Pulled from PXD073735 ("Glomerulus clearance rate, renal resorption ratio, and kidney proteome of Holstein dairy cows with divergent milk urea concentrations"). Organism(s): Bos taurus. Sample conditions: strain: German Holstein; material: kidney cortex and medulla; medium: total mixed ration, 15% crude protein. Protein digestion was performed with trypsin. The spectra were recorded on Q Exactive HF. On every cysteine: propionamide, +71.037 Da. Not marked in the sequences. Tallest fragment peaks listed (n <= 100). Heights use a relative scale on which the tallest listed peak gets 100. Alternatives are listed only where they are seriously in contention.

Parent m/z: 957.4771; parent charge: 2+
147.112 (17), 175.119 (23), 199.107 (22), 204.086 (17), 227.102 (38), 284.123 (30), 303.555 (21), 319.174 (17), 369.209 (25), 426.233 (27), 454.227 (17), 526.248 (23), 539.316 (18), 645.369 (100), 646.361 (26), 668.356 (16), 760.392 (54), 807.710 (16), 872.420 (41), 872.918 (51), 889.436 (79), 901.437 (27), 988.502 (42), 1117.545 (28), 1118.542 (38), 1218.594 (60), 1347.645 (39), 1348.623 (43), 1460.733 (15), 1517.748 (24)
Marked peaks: 175.119 is y1 +R | 319.174 is y3 +GS | 645.369 is y7 | 760.392 is y8 +N(deam) | 889.436 is y9 +E | 988.502 is y10 +V | 1117.545 is y11 +E | 1218.594 is y12 +T | 1347.645 is y13 +E | 1460.733 is y14 +L | 1517.748 is y15 +G | 872.420 is y17++ +PE | 454.227 is b5 | 426.233 is a5 | 199.107 is int PE-CO | 227.102 is int PE | 284.123 is int GPE | 526.248 is int PEGLE | 872.918 is y17++ iso1 | 1118.542 is y11 iso1
Sequence: IGPEGLETEVEN(deam)GGVLGSR (confident, 98%)
Mods: deamidation on N12
Cleavages seen: 12 of 18
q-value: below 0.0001
Protein: Pyruvate kinase (PKLR, A0AAA9SCU3)